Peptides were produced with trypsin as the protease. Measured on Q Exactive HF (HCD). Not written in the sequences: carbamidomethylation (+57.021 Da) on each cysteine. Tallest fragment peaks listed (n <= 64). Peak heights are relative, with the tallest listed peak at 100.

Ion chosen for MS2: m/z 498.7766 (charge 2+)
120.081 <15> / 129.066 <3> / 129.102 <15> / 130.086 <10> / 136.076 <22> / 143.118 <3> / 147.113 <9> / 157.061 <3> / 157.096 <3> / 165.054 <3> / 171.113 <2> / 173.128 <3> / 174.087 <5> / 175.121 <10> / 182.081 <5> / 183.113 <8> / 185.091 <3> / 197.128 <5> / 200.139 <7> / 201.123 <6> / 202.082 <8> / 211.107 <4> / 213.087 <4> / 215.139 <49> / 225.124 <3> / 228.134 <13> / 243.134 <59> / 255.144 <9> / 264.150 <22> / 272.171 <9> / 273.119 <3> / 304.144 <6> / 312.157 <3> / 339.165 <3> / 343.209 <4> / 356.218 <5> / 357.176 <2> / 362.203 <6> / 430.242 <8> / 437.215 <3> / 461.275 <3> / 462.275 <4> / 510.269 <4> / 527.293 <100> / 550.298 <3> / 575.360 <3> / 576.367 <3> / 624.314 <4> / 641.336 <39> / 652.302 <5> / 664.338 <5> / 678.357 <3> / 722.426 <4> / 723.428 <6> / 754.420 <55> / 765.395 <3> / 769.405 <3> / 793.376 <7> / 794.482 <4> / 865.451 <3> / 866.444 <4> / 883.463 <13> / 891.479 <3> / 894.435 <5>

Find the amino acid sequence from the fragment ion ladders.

The precursor, m/z 498.7766 with charge state 2+, has neutral mass 995.539 Da.

The y-ion series, read from the C-terminus, with a start of 19.018 (water plus a proton):
y1 175.121: +156.103 = R
y2 272.171: +97.050 = P
y3 343.209: +71.038 = A
y4 430.242: +87.033 = S
y5 527.293: +97.051 = P
y6 641.336: +114.043 = N
y7 754.420: +113.084 = L/I
y8 883.463: +129.043 = E
From the last y ion up to MH+: 113.08 = L/I

We read the b series from the N-terminus, starting from a proton (1.007):
b2 243.134: +242.127 = maybe E + L/I, or K + N; order not shown
b3 356.218: +113.084 = L/I

Answer: the peptide is LELNPSAPR, with calculated mass 995.540 Da. The masses do not tell L from I, so that choice is not read from the ladders.

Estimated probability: 0.99
Marked peaks:
  157.096 internal PS-CO
  175.121 y1
  185.091 internal PS
  200.139 internal LN-CO
  215.139 a2
  225.124 b2-H2O
  228.134 internal LN
  243.134 b2
  255.144 y2-NH3
  264.150 y5^2
  272.171 y2
  339.165 internal ELN-H2O
  343.209 y3
  356.218 b3
  357.176 internal ELN
  430.242 y4
  510.269 y5-NH3
  527.293 y5
  624.314 y6-NH3
  641.336 y6
  754.420 y7
  865.451 y8-H2O
  866.444 y8-NH3
  883.463 y8